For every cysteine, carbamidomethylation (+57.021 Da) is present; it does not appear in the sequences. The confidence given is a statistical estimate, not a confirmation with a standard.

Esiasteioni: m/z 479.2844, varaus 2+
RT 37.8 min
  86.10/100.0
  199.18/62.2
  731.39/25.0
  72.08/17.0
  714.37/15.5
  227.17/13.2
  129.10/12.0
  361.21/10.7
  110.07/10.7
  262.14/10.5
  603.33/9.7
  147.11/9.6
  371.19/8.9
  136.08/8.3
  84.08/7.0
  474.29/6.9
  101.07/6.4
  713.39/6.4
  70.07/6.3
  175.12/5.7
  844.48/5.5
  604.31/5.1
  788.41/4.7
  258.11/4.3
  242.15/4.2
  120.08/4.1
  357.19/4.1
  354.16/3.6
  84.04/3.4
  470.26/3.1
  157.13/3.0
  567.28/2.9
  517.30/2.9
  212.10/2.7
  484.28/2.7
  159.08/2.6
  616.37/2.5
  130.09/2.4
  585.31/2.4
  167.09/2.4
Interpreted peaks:
mz,ion
147.11,y1
262.14,y2
361.21,y3
474.29,y4
603.33,y5
731.39,y6
844.48,y7
227.17,b2
484.28,b4
129.10,y1-H2O
130.09,y1-NH3
713.39,y6-H2O
714.37,y6-NH3
357.19,y6-H2O^2
199.18,a2
242.15,int(IQ)
258.11,int(QE)
371.19,int(IQE)
470.26,int(QEIV)
72.08,imm(V)
84.04,imm(E-H2O)
84.08,imm(K-NH3)
86.10,imm(L/I)
101.07,imm(Q)
Sequence: IIQEIVDK
Est. probability: 99%
Formula: C43H76N10O14; Explained intensity: 83%; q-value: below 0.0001; From protein: Agenet-like domain-containing protein (100121281, A0A7M7HC41); Protein positions: 328-335; Precursor neutral mass: 956.554 Da

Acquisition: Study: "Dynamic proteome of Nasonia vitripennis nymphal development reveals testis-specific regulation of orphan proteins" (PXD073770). Sample from Nasonia vitripennis. Enzyme used for proteolysis: trypsin. Instrument = Q Exactive HF.